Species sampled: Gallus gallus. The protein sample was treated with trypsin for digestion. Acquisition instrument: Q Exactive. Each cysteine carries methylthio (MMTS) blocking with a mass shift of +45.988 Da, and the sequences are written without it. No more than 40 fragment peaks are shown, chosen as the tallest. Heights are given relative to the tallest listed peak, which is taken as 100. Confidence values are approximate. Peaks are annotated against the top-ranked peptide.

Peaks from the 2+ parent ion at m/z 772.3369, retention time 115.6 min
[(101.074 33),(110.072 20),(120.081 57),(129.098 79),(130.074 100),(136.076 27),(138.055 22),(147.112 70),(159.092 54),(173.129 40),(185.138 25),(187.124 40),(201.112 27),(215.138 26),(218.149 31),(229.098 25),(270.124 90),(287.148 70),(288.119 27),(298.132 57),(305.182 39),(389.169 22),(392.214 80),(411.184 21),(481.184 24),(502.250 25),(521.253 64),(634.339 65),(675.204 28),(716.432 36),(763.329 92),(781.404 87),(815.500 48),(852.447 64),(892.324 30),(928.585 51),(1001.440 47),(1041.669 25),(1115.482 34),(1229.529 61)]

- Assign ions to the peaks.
  147.112 is y1 +K; 218.149 is y2 +A; 305.182 is y3 +S; 392.214 is y4 +S; 521.253 is y5 +E; 634.339 is y6 +L; 781.404 is y7 +F; 852.447 is y8 +A; 1001.440 is y9 +C; 1115.482 is y10 +N; 1229.529 is y11 +N; 411.184 is b3-H2O; 675.204 is b5-NH3; 892.324 is b7-H2O; 287.148 is a2; 763.329 is p-H2O++; 120.081 is imm F; 159.092 is imm W

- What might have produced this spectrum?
  1) QWNNCAFLESSAK (0.99)

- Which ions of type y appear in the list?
  y1, y2, y3, y4, y5, y6, y7, y8, y9, y10 and y11.

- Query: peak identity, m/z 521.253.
  The ion y5 accounts for m/z 521.253: the last 5 residues (ESSAK), charge 1+.

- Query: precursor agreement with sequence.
  Against the calculated m/z of 772.3370, the error is -0.2 ppm.